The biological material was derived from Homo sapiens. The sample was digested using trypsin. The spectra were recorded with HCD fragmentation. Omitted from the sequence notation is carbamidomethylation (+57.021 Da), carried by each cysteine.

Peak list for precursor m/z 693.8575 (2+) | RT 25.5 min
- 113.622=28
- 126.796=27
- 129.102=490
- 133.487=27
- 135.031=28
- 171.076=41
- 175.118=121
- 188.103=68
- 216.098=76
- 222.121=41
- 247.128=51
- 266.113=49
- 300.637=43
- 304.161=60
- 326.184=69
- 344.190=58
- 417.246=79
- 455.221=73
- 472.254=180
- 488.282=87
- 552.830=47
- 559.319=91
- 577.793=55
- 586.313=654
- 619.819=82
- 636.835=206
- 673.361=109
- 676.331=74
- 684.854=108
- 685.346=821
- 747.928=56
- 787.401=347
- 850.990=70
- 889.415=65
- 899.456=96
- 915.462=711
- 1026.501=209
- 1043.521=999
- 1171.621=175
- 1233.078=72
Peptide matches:
  NTKQQNNAALER [0.99]
Theoretical neutral mass: 1385.7011 Da
Backbone bonds with an ion: 11 of 11
Species: Homo sapiens
Order taken from the database: none
Identified fragments:
m/z 175.118: y1
m/z 188.103: a2
m/z 216.098: b2
m/z 304.161: y2
m/z 326.184: b3-H2O
m/z 344.190: b3
m/z 417.246: y3
m/z 455.221: b4-NH3
m/z 472.254: b4
m/z 488.282: y4
m/z 559.319: y5
m/z 577.793: y10-NH3^2
m/z 586.313: y10^2
m/z 636.835: y11^2
m/z 673.361: y6
m/z 684.854: p-H2O^2
m/z 685.346: p-NH3^2
m/z 787.401: y7
m/z 915.462: y8
m/z 1026.501: y9-NH3
m/z 1043.521: y9
m/z 1171.621: y10